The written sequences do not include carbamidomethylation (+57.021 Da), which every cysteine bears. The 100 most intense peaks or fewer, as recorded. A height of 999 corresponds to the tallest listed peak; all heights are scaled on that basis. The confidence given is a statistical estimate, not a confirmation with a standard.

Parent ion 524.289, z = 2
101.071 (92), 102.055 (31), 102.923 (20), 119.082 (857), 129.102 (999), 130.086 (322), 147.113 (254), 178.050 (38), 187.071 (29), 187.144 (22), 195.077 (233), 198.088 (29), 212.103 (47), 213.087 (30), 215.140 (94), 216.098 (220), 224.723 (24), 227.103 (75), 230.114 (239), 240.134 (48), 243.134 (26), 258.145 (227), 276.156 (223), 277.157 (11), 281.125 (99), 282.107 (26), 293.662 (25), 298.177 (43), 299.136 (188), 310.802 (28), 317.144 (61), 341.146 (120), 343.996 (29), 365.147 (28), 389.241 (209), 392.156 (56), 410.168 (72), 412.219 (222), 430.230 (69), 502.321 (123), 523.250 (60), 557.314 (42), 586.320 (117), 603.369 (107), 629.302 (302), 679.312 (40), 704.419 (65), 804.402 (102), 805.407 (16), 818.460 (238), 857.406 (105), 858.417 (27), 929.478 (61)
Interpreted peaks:
mz,ion
147.113,y1 +K
276.156,y2 +E
389.241,y3 +I
502.321,y4 +L
603.369,y5 +T
704.419,y6 +T
818.460,y7 +N
230.114,b2 +TQ
129.102,y1-H2O
130.086,y1-NH3
258.145,y2-H2O
212.103,b2-H2O
213.087,b2-NH3
299.136,int. NTT-H2O
317.144,int. NTT
430.230,int. NTTL
101.071,imm. Q
102.055,imm. E
277.157,y2 13C
Proposed peptide: TQNTTLIEK
Confidence in the match: firm
Alternatives: none in contention
Modifications: none
Matched intensity: 51%
Cleavages seen: 7 of 8
From protein: TldD/PmbA (TPE_2188, S5ZPV5)
Protein positions: 299-307

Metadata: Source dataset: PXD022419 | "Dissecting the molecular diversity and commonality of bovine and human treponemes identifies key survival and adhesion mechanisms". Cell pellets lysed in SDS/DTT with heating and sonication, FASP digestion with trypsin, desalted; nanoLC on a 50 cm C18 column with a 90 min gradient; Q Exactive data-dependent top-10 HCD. Recorded for this sample: organism: Treponema pedis; material: cell pellet. Proteins were digested with trypsin. These spectra were measured on Q Exactive.